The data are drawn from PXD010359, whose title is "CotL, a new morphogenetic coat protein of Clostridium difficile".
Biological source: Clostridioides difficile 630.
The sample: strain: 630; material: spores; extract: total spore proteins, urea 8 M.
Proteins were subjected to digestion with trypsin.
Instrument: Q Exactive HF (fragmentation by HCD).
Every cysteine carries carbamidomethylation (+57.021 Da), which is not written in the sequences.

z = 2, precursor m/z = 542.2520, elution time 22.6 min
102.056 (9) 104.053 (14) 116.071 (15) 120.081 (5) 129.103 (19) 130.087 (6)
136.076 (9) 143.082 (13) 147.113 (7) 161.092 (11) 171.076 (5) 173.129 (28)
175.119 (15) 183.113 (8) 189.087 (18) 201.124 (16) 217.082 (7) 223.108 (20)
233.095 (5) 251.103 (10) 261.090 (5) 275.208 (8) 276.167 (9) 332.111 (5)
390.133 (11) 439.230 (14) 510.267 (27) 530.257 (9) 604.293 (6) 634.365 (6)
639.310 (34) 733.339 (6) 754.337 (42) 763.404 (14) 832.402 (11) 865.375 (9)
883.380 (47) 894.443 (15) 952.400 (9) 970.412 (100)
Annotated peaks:
imm. E	102.056
imm. Y	136.076
a2	173.129
y1	175.119
b2-H2O	183.113
internal SE-CO	189.087
b2	201.124
internal SE	217.082
y2	276.167
internal SED	332.111
y3	439.230
y4	510.267
y5	639.310
y6	754.337
y7-H2O	865.375
y7	883.380
y8-H2O	952.400
y8	970.412
Candidate: ISEDEAYTR
Assignment confidence: very high, 99%
Elemental formula: C45H70N12O19
Monoisotopic mass: 1082.4880 Da
Bond coverage: 8 of 8
Taxon: Clostridioides difficile